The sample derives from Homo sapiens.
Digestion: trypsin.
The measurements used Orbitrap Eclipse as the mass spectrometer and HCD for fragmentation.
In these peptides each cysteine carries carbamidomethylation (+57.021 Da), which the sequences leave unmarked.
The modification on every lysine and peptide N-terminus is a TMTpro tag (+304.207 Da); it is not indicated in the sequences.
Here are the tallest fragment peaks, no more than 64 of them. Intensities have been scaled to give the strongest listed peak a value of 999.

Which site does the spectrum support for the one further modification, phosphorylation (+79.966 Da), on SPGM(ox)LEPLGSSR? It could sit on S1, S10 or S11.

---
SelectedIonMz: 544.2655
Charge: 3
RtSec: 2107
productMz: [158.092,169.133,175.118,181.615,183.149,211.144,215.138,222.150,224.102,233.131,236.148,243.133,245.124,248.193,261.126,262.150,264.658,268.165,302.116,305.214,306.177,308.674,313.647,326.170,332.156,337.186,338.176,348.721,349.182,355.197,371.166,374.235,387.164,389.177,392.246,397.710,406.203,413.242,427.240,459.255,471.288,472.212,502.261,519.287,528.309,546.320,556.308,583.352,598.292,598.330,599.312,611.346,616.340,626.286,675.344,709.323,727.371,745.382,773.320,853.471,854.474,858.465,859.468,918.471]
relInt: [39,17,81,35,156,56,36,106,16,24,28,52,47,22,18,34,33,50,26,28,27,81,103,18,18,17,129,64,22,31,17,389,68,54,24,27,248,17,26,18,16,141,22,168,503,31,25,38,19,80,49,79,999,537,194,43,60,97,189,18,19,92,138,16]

y4 at 406.203, y6 at 616.340 and b3 at 626.286: consistent with S1, not with S10. y4 at 406.203, y6 at 616.340 and b3 at 626.286 can be matched with the modification on S1, but not with it on S11. With the modification at S1, the peptide reads S(ph)PGM(ox)LEPLGSSR.

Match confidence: 99%
Peak assignments: 158.09 [y1-NH3] | 175.12 [y1] | 183.15 [internal PL-CO] | 211.14 [internal PL] | 215.14 [internal LE-CO] | 233.13 [internal M(ox)L-CO] | 243.13 [internal LE] | 245.12 [y2-NH3] | 261.13 [internal M(ox)L] | 262.15 [y2] | 268.17 [internal PLG] | 302.12 [internal PGM(ox)] | 305.21 [intact tag] | 308.67 [y6++] | 332.16 [y3-NH3] | 349.18 [y3] | 355.20 [internal PLGS] | 389.18 [y4-NH3] | 406.20 [y4] | 471.29 [b2-H3PO4] | 472.21 [b1] | 502.26 [y5-NH3] | 519.29 [y5] | 528.31 [b3-H3PO4] | 598.29 [a3] | 598.33 [y6-H2O] | 599.31 [y6-NH3] | 616.34 [y6] | 626.29 [b3] | 675.34 [b4-H3PO4] | 709.32 [b4-CH4SO] | 727.37 [y7-H2O] | 745.38 [y7] | 773.32 [b4] | 858.47 [y8]